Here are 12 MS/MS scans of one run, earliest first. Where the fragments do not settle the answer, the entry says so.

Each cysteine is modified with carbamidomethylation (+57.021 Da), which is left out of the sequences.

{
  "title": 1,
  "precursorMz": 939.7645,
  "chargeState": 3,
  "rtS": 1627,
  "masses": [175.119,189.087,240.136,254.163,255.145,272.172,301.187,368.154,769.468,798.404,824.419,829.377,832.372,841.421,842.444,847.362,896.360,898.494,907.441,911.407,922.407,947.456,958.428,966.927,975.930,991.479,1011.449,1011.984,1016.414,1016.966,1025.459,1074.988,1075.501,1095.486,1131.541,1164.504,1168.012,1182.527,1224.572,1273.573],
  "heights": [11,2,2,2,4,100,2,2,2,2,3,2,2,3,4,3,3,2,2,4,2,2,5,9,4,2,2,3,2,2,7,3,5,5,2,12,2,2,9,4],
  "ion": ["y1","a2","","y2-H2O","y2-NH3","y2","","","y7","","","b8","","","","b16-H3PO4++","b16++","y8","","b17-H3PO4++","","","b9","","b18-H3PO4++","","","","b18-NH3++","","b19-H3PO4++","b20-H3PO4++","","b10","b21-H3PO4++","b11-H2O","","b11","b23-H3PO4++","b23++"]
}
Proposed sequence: SESGTNPREHSPS(ph)ESEKEVVIADPR (40%) / SESGTNPREHSPSES(ph)EKEVVIADPR (30%) / SESGTNPREHS(ph)PSESEKEVVIADPR (25%)

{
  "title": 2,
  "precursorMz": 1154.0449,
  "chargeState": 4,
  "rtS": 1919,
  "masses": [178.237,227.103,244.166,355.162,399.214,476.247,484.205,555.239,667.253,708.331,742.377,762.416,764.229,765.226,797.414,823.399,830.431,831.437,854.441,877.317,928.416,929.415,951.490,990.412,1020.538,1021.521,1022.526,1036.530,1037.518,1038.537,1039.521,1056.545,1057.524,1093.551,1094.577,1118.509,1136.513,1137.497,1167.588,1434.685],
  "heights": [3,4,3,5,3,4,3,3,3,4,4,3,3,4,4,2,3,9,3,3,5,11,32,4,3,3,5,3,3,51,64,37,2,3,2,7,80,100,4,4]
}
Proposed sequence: unassigned

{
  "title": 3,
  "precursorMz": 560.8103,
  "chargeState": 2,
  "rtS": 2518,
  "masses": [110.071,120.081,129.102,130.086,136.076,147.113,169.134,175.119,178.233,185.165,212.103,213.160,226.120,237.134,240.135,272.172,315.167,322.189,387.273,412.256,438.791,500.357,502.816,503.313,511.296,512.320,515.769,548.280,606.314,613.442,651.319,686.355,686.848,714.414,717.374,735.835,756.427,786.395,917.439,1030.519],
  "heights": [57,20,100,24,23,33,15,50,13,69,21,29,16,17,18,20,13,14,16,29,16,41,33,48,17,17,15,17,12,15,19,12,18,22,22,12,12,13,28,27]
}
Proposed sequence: no confident match

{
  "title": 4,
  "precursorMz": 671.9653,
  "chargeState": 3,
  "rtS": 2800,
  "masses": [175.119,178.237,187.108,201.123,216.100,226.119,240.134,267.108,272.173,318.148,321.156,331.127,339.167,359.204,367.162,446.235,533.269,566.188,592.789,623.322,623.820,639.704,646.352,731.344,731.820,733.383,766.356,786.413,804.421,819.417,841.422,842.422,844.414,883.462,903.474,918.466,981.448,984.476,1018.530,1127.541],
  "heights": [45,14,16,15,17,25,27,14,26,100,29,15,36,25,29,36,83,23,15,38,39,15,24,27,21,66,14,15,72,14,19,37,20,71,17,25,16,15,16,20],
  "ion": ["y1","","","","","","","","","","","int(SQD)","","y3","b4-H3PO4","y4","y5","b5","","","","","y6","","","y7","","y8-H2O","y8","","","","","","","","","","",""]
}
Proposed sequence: (pyro)-QS(ph)SVTSQSQDVASLSSPSR (35%) / (pyro)-QSS(ph)VTSQSQDVASLSSPSR (35%) / (pyro)-QSSVTSQS(ph)QDVASLSSPSR (10%) / (pyro)-QSSVTS(ph)QSQDVASLSSPSR (10%)

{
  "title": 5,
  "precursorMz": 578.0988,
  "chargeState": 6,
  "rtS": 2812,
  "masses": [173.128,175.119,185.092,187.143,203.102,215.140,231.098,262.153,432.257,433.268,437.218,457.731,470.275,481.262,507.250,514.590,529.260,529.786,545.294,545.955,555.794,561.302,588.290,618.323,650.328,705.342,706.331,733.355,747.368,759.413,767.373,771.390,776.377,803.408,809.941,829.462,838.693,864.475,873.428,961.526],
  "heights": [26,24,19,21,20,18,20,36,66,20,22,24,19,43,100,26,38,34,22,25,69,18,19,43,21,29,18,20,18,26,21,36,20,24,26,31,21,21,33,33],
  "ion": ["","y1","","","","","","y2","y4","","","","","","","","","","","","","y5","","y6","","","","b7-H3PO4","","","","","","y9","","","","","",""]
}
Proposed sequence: APHWTS(ph)ASLTEAAAHPHSPEMKDQGGAGEGLSR (15%) / APHWTSASLTEAAAHPHS(ph)PEMKDQGGAGEGLSR (15%) / APHWT(ph)SASLTEAAAHPHSPEMKDQGGAGEGLSR (15%) / APHWTSAS(ph)LTEAAAHPHSPEMKDQGGAGEGLSR (10%) / another sequence or form (45%)

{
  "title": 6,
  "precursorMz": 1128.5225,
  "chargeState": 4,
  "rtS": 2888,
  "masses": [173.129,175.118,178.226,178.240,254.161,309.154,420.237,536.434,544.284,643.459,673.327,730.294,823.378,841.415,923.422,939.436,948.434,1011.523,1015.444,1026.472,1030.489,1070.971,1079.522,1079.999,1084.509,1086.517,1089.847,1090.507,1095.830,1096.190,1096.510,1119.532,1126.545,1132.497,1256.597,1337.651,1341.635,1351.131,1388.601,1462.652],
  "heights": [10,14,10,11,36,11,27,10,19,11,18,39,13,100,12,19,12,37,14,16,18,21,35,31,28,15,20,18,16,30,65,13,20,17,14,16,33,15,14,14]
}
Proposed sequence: no reliable match

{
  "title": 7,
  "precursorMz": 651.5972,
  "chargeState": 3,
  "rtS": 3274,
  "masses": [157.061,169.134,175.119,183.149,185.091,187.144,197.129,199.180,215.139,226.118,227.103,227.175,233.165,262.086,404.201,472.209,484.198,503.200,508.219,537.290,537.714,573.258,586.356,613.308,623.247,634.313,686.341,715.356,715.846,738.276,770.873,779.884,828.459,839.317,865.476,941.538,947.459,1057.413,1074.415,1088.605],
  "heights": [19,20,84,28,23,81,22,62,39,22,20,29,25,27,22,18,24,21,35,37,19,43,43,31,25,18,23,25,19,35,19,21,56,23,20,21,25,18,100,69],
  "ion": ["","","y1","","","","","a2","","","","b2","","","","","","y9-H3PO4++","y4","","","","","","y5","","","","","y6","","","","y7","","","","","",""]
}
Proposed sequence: LLQTCFSS(ph)PTDDSMDR (80%) / LLQTCFS(ph)SPTDDSMDR (5%)

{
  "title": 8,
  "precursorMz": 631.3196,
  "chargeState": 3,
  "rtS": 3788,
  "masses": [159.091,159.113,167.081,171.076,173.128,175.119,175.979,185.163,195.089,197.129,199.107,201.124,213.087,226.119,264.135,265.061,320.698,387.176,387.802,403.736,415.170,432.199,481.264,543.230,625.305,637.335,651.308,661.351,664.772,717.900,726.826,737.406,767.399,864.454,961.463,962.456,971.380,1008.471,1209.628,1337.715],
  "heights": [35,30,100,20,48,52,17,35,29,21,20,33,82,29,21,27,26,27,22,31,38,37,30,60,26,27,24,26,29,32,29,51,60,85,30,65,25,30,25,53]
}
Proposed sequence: no peptide assigned

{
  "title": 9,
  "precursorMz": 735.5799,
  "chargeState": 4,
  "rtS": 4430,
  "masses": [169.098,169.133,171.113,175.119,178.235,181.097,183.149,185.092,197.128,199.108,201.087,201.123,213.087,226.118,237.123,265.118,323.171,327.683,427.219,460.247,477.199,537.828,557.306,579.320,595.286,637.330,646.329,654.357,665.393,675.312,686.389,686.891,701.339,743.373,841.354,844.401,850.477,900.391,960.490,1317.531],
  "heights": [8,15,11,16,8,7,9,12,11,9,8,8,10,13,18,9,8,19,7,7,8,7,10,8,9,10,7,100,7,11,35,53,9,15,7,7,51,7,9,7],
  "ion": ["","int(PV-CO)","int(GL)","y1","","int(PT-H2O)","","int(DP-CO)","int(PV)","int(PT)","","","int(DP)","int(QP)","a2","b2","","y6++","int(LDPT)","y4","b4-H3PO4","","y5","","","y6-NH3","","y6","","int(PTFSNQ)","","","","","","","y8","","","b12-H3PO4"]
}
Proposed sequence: TYET(ph)PPPS(ph)PGLDPTFSNQPVPPDAVR (70%) / TYET(ph)PPPSPGLDPTFS(ph)NQPVPPDAVR (5%) / another sequence or form (25%)

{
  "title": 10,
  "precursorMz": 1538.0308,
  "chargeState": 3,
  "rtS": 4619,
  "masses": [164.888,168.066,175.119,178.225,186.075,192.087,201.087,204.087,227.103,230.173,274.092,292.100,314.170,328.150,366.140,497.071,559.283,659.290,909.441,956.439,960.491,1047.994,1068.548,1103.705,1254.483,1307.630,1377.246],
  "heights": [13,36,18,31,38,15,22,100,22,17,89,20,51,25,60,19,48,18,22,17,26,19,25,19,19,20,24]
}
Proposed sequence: unidentified

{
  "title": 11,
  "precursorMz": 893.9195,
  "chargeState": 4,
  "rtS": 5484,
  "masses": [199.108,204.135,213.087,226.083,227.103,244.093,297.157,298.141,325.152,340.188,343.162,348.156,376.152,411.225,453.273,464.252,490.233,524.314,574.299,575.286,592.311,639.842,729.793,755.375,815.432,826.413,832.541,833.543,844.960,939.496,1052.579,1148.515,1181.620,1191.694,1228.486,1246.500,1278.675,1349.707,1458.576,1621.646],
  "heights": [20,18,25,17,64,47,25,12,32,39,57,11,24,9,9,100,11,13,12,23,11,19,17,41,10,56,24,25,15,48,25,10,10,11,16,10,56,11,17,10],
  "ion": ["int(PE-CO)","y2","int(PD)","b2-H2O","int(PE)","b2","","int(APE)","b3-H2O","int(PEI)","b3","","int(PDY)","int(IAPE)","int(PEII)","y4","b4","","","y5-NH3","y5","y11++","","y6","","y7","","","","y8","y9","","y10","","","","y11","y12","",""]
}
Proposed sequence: ENVFPGSTTRTFCGT(ph)PDYIAPEIIAYQPYGK (35%) / ENVFPGS(ph)TTRTFCGTPDYIAPEIIAYQPYGK (20%) / ENVFPGST(ph)TRTFCGTPDYIAPEIIAYQPYGK (10%) / ENVFPGSTTRT(ph)FCGTPDYIAPEIIAYQPYGK (10%) / another sequence or form (25%)

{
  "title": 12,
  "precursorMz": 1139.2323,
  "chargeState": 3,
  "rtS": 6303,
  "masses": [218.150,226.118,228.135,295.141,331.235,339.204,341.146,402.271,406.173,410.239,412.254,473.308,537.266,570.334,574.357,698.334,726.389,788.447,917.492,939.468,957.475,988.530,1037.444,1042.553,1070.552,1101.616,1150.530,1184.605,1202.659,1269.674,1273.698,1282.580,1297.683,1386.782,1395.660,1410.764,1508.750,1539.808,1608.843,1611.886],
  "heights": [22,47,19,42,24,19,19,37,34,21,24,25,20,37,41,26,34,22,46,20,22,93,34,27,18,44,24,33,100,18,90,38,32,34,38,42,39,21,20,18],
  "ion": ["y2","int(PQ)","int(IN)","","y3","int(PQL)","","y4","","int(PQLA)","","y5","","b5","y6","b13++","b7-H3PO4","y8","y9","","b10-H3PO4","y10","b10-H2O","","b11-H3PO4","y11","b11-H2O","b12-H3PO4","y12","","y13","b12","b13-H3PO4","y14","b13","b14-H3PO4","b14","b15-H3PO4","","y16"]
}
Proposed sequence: RLSNVSS(ph)SGSINLLES(ph)PQLATLAEDVTAALAK (30%) / RLSNVS(ph)SSGSINLLES(ph)PQLATLAEDVTAALAK (30%) / RLSNVSSS(ph)GSINLLES(ph)PQLATLAEDVTAALAK (30%) / RLSNVSSSGS(ph)INLLES(ph)PQLATLAEDVTAALAK (5%)

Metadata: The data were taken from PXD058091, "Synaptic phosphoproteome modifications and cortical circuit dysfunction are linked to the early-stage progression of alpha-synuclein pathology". The sample analysed here came from Mus musculus. The sample: strain: C57; material: sensorimotor cortex homogenate; treatment: monomeric alpha-synuclein (control); time: 3 months post-injection; extract: phosphopeptide enrichment (PolyMAC). Digestion enzyme: trypsin. For these measurements the instrument was Orbitrap Fusion Lumos and fragmentation was done by HCD.